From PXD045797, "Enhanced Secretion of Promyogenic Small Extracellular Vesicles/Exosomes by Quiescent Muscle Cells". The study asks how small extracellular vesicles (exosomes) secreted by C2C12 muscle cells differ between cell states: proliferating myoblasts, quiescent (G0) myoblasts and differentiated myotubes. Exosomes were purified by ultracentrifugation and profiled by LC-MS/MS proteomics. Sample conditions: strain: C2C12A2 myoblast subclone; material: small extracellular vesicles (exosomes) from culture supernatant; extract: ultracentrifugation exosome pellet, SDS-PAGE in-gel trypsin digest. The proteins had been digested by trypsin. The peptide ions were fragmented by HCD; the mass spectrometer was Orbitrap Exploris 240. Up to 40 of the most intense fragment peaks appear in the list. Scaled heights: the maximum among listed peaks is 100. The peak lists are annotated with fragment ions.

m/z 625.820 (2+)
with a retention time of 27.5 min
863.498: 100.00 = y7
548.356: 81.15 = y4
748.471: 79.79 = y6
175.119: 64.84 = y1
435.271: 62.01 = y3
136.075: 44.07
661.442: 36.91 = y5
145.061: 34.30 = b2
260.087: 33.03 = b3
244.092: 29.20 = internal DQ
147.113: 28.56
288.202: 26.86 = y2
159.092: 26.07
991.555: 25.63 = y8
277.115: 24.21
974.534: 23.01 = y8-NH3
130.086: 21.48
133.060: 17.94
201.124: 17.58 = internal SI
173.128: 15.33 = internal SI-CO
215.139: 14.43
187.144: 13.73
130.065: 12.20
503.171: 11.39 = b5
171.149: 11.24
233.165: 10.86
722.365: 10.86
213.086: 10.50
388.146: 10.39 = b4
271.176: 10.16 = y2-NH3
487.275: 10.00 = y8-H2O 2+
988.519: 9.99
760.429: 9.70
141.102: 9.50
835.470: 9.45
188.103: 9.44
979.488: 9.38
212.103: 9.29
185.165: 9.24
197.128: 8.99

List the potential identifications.
SGDQDSILFIR, probability 0.99

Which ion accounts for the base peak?
m/z 863.498: y7, the last 7 residues (DSILFIR), charge 1+.

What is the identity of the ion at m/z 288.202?
Identity of m/z 288.202: y2 - the last 2 residues (IR), charge 1+.